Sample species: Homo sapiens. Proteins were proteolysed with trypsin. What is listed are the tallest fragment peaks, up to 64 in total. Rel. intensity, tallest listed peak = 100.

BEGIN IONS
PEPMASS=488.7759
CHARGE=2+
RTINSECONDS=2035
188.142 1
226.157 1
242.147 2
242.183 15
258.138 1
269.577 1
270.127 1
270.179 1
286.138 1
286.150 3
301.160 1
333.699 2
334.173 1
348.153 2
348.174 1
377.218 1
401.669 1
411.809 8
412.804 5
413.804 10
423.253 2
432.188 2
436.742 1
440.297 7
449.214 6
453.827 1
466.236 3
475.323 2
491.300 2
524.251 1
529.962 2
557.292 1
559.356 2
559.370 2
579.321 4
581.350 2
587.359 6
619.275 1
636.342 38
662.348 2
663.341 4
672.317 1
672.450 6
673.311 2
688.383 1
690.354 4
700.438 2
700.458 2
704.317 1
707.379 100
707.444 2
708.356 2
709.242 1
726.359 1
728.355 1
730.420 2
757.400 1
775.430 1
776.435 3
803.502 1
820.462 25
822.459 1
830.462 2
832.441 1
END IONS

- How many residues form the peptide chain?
  Peptide length = 8 residues.

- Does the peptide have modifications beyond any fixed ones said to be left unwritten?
  Yes, the following: carbamidomethylation on the N-terminus.

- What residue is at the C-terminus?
  Arginine, R.

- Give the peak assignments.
  242.147 is internal-IAG, 242.183 is a2+, 270.179 is b2+, 286.150 is y2-NH3+, 334.173 is internal-GLY, 449.214 is y3-NH3+, 466.236 is y3+, 579.321 is y4+, 636.342 is y5+, 690.354 is y6-NH3+, 707.379 is y6+, 820.462 is y7+

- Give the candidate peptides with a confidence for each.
  - (+57.02)-VIAGLYQR, probability 85%
- none of these, probability 15%

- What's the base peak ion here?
  That peak, m/z 707.379, is y6+: the last 6 residues (AGLYQR), charge 1+.